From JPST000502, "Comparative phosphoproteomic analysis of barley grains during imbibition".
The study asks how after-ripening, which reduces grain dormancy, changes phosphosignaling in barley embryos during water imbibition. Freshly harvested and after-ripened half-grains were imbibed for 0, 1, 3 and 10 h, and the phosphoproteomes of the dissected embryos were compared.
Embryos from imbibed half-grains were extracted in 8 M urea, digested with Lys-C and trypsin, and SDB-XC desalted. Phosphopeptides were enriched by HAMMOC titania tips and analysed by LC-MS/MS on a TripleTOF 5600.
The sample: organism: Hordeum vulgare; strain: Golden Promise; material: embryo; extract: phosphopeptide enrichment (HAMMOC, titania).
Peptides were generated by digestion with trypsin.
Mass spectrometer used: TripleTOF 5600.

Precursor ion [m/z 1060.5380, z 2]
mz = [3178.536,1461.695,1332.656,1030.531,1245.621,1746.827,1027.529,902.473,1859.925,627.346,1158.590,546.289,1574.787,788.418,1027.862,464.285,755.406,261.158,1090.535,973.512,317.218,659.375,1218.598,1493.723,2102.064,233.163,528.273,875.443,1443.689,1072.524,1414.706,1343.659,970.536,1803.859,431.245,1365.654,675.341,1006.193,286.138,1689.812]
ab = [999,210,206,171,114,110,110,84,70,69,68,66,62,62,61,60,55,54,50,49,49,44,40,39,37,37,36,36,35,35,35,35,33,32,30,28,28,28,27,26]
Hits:
1. FLIGDIESSQGAFQYFGLK	0.99
Theoretical neutral mass: 2119.0626 Da | Mass error: -0.5 ppm | Backbone bonds with an ion: 15 of 18 | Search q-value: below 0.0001 | Order taken from the database: F1-L2, G17-K19
Assignments: 233.163 is a2, 261.158 is b2, 286.138 is internal IGD, 317.218 is y3, 464.285 is y4, 528.273 is b5-H2O, 546.289 is b5, 627.346 is y5, 659.375 is b6, 755.406 is y6, 788.418 is b7, 875.443 is b8, 902.473 is y7, 973.512 is y8, 1030.531 is y9, 1072.524 is b10-H2O, 1090.535 is b10, 1158.590 is y10, 1218.598 is b12, 1245.621 is y11, 1332.656 is y12, 1365.654 is b13, 1443.689 is y13-H2O, 1461.695 is y13, 1493.723 is b14, 1574.787 is y14, 1689.812 is y15, 1746.827 is y16, 1803.859 is b16, 1859.925 is y17